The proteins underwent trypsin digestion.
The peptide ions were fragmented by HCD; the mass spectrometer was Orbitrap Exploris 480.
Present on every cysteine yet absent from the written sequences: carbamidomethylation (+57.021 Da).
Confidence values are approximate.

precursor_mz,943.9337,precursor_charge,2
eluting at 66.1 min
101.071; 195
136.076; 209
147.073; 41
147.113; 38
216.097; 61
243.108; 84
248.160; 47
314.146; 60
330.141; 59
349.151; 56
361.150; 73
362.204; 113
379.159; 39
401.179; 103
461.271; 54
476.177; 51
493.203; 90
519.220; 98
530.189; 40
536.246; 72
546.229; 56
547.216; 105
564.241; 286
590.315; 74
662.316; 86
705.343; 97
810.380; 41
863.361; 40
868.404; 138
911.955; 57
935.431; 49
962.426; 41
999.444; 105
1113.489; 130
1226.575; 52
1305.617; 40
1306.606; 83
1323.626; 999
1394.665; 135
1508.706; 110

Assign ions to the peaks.
y1 +K = 147.11 | y2 +T = 248.16 | y3 +N = 362.20 | y4 +V = 461.27 | y5 +E = 590.32 | y6 +D = 705.34 | y7 +Y = 868.40 | y8 +M = 999.44 | y9 +N = 1113.49 | y10 +L = 1226.58 | y11 +P = 1323.63 | y11++ = 662.32 | y12 +A = 1394.67 | y13 +N = 1508.71 | b3 +YSQ = 379.16 | b4 +N = 493.20 | b5 +A = 564.24 | y11-H2O = 1305.62 | y11-NH3 = 1306.61 | y14-NH3++ = 810.38 | b3-H2O = 361.15 | b4-NH3 = 476.18 | b5-H2O = 546.23 | b5-NH3 = 547.22 | a5 = 536.25 | int. SQ = 216.10 | int. QN = 243.11 | int. QNA = 314.15 | int. SQN = 330.14 | int. SQNA = 401.18 | imm. Q = 101.07 | imm. Y = 136.08

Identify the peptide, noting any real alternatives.
  YSQNAPLNMYDEVNTK, 99%

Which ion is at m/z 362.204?
That peak, m/z 362.204, is y3: the last 3 residues (NTK), charge 1+.

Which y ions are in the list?
y1, y2, y3, y4, y5, y6, y7, y8, y9, y10, y11, y12 and y13.

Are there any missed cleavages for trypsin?
No missed sites.